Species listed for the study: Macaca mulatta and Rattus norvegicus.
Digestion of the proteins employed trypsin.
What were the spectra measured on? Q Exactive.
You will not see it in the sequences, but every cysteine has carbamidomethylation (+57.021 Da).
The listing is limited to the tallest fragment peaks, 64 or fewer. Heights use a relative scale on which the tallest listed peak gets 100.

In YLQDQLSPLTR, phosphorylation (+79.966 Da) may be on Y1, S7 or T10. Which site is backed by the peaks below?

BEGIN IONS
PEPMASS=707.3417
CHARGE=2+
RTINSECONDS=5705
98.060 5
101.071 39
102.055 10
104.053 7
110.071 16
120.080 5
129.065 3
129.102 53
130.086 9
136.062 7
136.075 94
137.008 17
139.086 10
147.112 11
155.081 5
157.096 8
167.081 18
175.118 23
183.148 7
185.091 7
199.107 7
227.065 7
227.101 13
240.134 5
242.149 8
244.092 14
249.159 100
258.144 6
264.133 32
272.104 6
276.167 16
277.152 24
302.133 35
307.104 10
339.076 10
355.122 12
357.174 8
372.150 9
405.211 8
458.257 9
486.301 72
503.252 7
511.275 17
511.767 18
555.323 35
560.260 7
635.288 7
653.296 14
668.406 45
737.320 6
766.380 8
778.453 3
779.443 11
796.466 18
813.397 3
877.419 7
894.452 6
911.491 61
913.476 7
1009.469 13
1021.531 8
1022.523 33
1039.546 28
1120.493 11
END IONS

The signal assigned to y2 at 276.167 and y4 at 486.301 is compatible with S7 and not with T10. S7 accounts for b2 at 277.152, y5 at 653.296 and y8 at 1009.469, which Y1 cannot do. Site assignment: S7 (YLQDQLS(ph)PLTR).

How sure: 99%
Ion assignments: immonium Q at 101.071 | immonium Y at 136.075 | y1 at 175.118 | int LQ at 242.149 | int QD at 244.092 | a2 at 249.159 | y2 at 276.167 | b2 at 277.152 | int LQD at 357.174 | int QDQ at 372.150 | b3 at 405.211 | y4 at 486.301 | y5-H3PO4 at 555.323 | y9-H2O(2+) at 560.260 | y5-H2O at 635.288 | y5 at 653.296 | y6-H3PO4 at 668.406 | y6 at 766.380 | y7-H3PO4 at 796.466 | y7-NH3 at 877.419 | y7 at 894.452 | y8-H3PO4 at 911.491 | y8 at 1009.469 | y9-H3PO4 at 1039.546 | b9-H2O at 1120.493